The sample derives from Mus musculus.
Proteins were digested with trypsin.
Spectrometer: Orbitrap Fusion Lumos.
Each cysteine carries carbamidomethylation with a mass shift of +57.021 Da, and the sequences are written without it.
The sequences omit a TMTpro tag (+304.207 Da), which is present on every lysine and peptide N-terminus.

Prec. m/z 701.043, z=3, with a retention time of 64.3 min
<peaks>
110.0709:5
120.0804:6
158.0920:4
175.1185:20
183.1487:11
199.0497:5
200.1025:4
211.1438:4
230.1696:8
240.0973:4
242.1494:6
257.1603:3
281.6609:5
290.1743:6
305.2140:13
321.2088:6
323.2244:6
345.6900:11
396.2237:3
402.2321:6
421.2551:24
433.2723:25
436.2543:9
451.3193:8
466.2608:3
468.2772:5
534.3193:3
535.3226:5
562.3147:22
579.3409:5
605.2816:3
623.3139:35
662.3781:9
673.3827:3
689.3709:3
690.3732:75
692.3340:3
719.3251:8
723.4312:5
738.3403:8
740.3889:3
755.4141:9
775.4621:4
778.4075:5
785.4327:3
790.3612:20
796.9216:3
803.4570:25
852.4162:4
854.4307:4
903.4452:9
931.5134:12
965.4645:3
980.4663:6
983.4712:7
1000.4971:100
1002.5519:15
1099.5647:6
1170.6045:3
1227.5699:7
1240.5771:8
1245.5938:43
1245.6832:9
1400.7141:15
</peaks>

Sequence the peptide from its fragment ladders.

The precursor ion (m/z 701.043, charge 3+) has a neutral mass of 2100.107 Da.

y series | from C-terminus | start H2O + H+ (19.018):
y1 175.1185: +156.1007 = R
y(n) 605.2816: +430.1631 = an unresolved gap
y(n) 719.3251: +114.0435 = N
y(n) 790.3612: +71.0361 = A
y(n) 903.4452: +113.0840 = L/I
y(n) 1000.4971: +97.0519 = P
y(n) 1099.5647: +99.0676 = V
y(n) 1170.6045: +71.0398 = A
Between the last y ion and the whole peptide (MH+): 930.51 = an unresolved gap

Reading the b ions from the N-terminus, with a proton (1.007) as the start:
b1 433.2723: +432.2650 = Q with the terminal +304.21
b2 562.3147: +129.0424 = E
b3 690.3732: +128.0585 = Q
b4 803.4570: +113.0838 = L/I
b5 931.5134: +128.0564 = Q
b6 1002.5519: +71.0385 = A

Sequence with mass gaps: QEQLQAVPLAN[430.1631 Da]R. L is written for L/I.

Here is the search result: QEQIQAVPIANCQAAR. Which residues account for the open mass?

430.1631: C[Carbamidomethyl]QAA, 430.163 by calculation
Total: 2100.107 Da calculated, 2100.107 Da from the precursor.

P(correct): 99%
Peak annotations: 158.0920 (y1-NH3); 175.1185 (y1); 183.1487 (internal PI-CO); 200.1025 (internal QA); 211.1438 (internal PI); 242.1494 (internal QI); 305.2140 (cleaved tag); 396.2237 (internal QAVP); 433.2723 (b1); 534.3193 (a2); 562.3147 (b2); 605.2816 (y5); 662.3781 (a3); 690.3732 (b3); 719.3251 (y6); 775.4621 (a4); 790.3612 (y7); 803.4570 (b4); 903.4452 (y8); 931.5134 (b5); 983.4712 (y9-NH3); 1000.4971 (y9); 1002.5519 (b6); 1099.5647 (y10); 1170.6045 (y11)